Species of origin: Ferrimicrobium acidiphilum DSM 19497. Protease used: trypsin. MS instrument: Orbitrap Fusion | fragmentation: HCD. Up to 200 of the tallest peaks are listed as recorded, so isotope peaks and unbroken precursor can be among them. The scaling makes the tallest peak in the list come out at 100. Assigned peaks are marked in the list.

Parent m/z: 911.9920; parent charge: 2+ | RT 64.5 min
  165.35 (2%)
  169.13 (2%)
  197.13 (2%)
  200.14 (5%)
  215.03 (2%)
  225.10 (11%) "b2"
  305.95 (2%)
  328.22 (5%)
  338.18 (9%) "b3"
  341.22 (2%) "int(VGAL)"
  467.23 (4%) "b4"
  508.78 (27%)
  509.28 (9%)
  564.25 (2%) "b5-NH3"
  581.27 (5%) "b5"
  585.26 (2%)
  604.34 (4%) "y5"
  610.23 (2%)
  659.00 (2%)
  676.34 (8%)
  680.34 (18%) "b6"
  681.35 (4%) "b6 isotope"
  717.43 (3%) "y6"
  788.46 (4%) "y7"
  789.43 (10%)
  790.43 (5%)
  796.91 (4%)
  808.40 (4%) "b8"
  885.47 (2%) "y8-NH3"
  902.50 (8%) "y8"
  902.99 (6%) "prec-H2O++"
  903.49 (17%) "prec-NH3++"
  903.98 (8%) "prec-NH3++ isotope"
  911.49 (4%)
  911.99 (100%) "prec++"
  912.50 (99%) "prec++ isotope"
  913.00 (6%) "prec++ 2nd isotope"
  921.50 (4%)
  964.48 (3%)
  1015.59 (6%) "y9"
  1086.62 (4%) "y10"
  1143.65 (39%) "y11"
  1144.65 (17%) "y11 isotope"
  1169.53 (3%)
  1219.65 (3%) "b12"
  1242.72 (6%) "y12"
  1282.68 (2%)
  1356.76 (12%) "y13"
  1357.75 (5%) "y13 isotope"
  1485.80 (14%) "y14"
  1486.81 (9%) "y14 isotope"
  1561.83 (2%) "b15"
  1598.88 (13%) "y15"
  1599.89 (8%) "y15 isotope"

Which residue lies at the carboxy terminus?
R (arginine).

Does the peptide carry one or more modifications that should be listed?
Negative.

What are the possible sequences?
SHLENVGALNALTQLSR
Certainty: 0.99

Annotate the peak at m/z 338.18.
The signal at m/z 338.18 is annotated b3: the first 3 residues (SHL), charge 1+.

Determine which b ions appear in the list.
b2, b3, b4, b5, b6, b8, b12 and b15.

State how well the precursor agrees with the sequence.
The theoretical m/z is 911.9921, which gives an error of -0.1 ppm.

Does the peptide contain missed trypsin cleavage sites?
Count: 0.